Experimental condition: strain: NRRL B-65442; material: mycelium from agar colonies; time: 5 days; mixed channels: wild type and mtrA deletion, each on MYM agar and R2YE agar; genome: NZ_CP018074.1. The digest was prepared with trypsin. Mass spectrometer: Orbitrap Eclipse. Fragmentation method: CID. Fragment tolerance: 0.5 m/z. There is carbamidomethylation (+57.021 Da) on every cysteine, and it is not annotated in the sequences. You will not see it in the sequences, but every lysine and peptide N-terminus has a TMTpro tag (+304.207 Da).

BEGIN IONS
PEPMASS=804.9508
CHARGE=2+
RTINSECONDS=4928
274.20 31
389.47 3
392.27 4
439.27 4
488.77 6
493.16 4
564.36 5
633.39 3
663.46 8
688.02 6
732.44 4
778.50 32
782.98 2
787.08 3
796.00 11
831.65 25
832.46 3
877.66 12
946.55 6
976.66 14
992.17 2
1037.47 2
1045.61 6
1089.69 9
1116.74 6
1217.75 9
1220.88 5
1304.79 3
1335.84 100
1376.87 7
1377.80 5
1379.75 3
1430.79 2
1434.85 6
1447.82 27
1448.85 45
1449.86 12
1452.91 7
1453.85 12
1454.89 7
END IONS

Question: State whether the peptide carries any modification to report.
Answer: No, none to report.

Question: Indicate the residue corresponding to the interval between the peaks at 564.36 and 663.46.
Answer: The distance between the peaks is 99.10, which fits the residue mass of valine (V), 99.07.

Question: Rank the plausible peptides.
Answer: STAVDVVLMDVR
How sure: 99%
Next best: none close

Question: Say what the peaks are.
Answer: 274.20 -> y2+, 389.47 -> y3+, 633.39 -> y5+, 732.44 -> y6+, 831.65 -> y7+, 946.55 -> y8+, 1045.61 -> y9+, 1116.74 -> y10+, 1217.75 -> y11+, 392.27 -> b1+, 564.36 -> b3+, 663.46 -> b4+, 778.50 -> b5+, 877.66 -> b6+, 976.66 -> b7+, 1089.69 -> b8+, 1220.88 -> b9+, 1335.84 -> b10+, 1434.85 -> b11+, 796.00 -> precursor-H2O++, 832.46 -> y7+ isotope

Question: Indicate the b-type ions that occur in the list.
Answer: b1, b3, b4, b5, b6, b7, b8, b9, b10 and b11.

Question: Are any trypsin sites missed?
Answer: No, none.

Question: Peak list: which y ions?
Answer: y2, y3, y5, y6, y7, y8, y9, y10 and y11.